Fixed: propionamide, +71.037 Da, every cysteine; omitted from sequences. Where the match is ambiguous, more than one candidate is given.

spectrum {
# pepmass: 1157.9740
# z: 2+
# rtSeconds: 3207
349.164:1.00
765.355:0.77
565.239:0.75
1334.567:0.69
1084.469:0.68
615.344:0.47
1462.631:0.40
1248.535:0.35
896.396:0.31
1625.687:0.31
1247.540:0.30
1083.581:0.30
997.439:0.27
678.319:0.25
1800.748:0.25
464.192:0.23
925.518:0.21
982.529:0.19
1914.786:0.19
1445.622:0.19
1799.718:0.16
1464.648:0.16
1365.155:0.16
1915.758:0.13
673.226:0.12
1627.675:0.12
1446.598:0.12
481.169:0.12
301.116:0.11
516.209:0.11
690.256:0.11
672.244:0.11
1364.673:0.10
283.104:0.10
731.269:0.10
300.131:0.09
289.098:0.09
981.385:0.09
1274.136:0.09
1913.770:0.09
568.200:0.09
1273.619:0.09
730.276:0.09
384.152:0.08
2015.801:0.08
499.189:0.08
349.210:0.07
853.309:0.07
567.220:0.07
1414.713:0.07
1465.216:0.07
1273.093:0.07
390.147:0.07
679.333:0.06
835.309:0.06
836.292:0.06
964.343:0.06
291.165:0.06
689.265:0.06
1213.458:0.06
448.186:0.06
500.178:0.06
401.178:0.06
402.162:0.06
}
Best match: N(+0.98)GQTNCYQSYSTMSITDCR - tentative; NGQTN(+0.98)CYQSYSTMSITDCR - speculative
Protein: Ribonuclease pancreatic (RNASE1, P61823) | Position in protein: 93-111 | Protein's organism: Bos taurus | Observed mass: 2313.933 Da
Peak identities (top candidate):
m/z 283.104: b3-H2O
m/z 289.098: int(NC)
m/z 301.116: b3
m/z 349.164: y2
m/z 384.152: b4-H2O
m/z 401.178: int(GQTN)
m/z 402.162: b4
m/z 464.192: y3
m/z 516.209: b5
m/z 565.239: y4
m/z 672.244: b6-H2O
m/z 673.226: b6-NH3
m/z 678.319: y5
m/z 690.256: b6
m/z 765.355: y6
m/z 835.309: b7-H2O
m/z 836.292: b7-NH3
m/z 853.309: b7
m/z 896.396: y7
m/z 964.343: b8-NH3
m/z 981.385: b8
m/z 997.439: y8
m/z 1084.469: y9
m/z 1213.458: b10-H2O
m/z 1247.540: y10
m/z 1248.535: y10 iso1
m/z 1334.567: y11
m/z 1445.622: y12-NH3
m/z 1462.631: y12
m/z 1625.687: y13
m/z 1799.718: y14
m/z 1913.770: y15
m/z 1914.786: y15 iso1

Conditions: The biological material was derived from Mus musculus. Recorded for this sample: strain: NIH-3T3; material: fibroblast cells; treatment: retroviral transduction of ARHGAP36-LAP; time: 24 hours after transduction; medium: DMEM with 10% calf serum; extract: LAP tandem affinity purification (anti-GFP and S-protein beads), on-bead digest. For digestion, trypsin was used.